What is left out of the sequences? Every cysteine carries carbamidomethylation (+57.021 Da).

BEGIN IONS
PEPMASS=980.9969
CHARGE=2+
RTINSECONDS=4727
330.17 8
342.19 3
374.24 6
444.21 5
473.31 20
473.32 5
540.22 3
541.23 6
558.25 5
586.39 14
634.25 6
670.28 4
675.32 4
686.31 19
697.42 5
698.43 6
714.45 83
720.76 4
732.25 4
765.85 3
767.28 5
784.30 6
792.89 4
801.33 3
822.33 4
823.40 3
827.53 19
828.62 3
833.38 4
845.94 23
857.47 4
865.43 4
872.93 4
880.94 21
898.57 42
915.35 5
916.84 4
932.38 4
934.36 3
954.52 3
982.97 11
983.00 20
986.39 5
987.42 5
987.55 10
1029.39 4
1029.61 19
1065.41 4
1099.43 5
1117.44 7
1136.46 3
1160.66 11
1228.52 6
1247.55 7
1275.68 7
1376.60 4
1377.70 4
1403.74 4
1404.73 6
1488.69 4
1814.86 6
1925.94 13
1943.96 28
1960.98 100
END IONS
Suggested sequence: SLENNQDMMAIQIVNLK
Probability correct: 99%
PTMs: none
Elemental formula: C82H141N23O28S2
Error: +1.8 ppm
Matched intensity: 65%
Bond coverage: 14 of 16
Peak identities:
- y3 +NLK, 374.24
- y4 +V, 473.31
- y5 +I, 586.39
- y6 +Q, 714.45
- y7 +I, 827.53
- y8 +A, 898.57
- y9 +M, 1029.61
- y10 +M, 1160.66
- y11 +D, 1275.68
- y12 +Q, 1403.74
- y15++ +ENN, 880.94
- b3 +SLE, 330.17
- b4 +N, 444.21
- b5 +N, 558.25
- b6 +Q, 686.31
- b7 +D, 801.33
- b8 +M, 932.38
- b11 +MAI, 1247.55
- b13 +QI, 1488.69
- b16 +VNL, 1814.86
- y6-NH3, 697.42
- b5-NH3, 541.23
- b7-NH3, 784.30
- b8-NH3, 915.35
- b10-NH3, 1117.44
- parent, 1960.98
- y12 13C, 1404.73

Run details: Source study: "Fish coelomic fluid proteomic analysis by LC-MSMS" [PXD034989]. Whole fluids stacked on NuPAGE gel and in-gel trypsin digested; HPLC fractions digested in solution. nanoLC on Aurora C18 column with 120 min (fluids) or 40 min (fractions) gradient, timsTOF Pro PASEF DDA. The proteins were cleaved with trypsin. Source instrument: timsTOF Pro.